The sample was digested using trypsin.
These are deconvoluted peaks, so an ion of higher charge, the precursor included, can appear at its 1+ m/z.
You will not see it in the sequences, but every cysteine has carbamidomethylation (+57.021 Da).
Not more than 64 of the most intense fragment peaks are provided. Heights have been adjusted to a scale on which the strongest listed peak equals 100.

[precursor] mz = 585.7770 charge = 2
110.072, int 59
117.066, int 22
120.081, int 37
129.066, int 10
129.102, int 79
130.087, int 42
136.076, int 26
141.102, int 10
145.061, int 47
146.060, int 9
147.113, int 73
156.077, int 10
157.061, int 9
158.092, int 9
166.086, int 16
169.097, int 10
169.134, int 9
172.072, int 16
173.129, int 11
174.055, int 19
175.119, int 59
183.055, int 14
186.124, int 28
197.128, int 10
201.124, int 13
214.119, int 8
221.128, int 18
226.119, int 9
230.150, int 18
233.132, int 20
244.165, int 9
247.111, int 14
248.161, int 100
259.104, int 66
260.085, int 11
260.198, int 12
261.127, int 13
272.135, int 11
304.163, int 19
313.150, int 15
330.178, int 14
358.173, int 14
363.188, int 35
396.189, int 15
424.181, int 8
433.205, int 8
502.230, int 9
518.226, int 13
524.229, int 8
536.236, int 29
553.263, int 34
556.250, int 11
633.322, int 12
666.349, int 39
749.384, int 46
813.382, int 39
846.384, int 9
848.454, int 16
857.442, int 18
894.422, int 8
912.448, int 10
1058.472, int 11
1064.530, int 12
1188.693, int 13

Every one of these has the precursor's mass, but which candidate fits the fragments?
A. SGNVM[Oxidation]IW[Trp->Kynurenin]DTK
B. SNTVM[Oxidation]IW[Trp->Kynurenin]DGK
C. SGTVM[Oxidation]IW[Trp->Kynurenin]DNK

SGNVM[Oxidation]IW[Trp->Kynurenin]DTK (A).

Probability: 0.90
Annotation: y1 = 147.113, y2 = 248.161, y3 = 363.188, y4 = 553.263, y5 = 666.349, y6 = 813.382, y7 = 912.448, b2 = 145.061, b3 = 259.104, b4 = 358.173, y1-H2O = 129.102, y1-NH3 = 130.087, y2-H2O = 230.150, y4-NH3 = 536.236, y6-CH4SO = 749.384, y7-CH4SO = 848.454, a2 = 117.066, a4 = 330.178, internal GN = 172.072, internal NV-CO = 186.124, internal NV = 214.119, internal M[Oxidation]I-CO = 233.132, internal VM[Oxidation] = 247.111, internal M[Oxidation]I = 261.127